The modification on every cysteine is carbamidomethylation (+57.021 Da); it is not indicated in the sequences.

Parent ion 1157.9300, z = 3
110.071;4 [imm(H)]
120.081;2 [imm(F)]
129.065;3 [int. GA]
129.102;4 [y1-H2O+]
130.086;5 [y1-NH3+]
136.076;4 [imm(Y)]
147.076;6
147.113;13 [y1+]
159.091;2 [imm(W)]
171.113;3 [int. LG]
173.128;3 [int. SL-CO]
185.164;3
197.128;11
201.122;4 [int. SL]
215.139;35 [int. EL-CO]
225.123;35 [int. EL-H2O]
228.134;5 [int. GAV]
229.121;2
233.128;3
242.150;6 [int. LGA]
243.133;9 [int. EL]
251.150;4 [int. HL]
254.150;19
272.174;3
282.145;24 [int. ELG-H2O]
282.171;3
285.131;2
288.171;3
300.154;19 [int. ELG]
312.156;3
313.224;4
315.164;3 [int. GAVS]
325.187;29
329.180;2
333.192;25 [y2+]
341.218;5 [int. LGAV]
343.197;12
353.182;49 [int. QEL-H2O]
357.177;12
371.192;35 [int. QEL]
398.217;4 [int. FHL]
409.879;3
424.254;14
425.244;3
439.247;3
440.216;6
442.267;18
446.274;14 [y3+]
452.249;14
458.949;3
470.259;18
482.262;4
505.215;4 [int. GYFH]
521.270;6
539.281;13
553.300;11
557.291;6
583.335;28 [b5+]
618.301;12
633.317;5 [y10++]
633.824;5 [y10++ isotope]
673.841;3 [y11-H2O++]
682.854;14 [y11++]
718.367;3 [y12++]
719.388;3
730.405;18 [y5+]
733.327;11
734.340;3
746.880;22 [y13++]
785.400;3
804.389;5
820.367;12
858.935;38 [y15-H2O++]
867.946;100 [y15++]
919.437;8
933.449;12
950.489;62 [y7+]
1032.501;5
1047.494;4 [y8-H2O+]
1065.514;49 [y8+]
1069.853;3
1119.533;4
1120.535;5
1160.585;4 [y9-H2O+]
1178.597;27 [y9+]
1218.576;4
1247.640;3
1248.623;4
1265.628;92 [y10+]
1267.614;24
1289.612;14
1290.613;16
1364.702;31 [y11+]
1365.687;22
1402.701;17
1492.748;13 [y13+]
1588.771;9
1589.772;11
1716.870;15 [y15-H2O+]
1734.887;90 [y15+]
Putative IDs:
1) PSNRKVRALACGGKNQELGAVSLDGYFHLWK, 0.90
Modified residues: only the fixed ones
Elemental formula: C154H243N47O43S
Explained intensity: 68%
Cleavages seen: 13 of 30
Source protein: DDB1- and CUL4-associated factor 12-like protein 1 (DCAF12L1, Q5VU92)
Protein positions: 260-290
Stretches of unproven order: P1-K5, V6-Q16, E17-L18, G25-Y26, F27-H28

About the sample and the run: Organism(s): Homo sapiens. These are HCD spectra.